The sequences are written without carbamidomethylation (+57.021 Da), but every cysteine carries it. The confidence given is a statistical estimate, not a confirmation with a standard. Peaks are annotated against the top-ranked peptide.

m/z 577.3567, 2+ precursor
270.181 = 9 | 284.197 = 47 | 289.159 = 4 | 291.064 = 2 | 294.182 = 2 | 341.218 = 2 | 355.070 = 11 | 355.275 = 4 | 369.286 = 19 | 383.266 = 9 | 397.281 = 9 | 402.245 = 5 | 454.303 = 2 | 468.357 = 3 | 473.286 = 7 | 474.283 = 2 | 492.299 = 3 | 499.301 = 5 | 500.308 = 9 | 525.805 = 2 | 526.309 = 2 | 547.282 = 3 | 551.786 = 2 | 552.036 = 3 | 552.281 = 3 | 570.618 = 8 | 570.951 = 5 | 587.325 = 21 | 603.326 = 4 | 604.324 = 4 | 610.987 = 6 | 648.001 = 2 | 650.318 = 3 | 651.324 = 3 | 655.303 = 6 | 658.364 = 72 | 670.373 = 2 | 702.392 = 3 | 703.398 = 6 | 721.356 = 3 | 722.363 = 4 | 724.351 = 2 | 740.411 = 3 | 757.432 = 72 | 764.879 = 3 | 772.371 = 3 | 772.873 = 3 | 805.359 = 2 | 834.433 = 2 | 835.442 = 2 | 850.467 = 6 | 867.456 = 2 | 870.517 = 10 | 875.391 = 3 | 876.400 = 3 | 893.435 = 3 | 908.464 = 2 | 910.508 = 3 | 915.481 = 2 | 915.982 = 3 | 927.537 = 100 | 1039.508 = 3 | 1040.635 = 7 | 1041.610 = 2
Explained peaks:
270.181  int GLV
284.197  b3
289.159  y2
341.218  int GLVA
369.286  a4
383.266  int LGLV
397.281  b4
402.245  y3
473.286  y4
587.325  y5
658.364  y6
740.411  y7-NH3
757.432  y7
870.517  y8
910.508  y9-NH3
927.537  y9
Peptide call: LLGLVANALNR
Probability: 99%
Chemical formula: C51H92N16O14
Error: +0.8 ppm
Share of listed intensity explained: 69%
Bond coverage: 8 of 10
Protein: DNA-binding protein (MXAN_0228, Q1DFR3)
Protein positions: 111-121
Order not fixed by the main ion series: N10-R11

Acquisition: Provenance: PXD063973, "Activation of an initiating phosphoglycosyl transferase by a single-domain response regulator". The origin of the sample is Myxococcus xanthus DK 1622. The sample: strain: DK1622 background; material: cells. The protein sample was treated with trypsin for digestion. Instrument: Orbitrap Exploris 480 (fragmentation by HCD).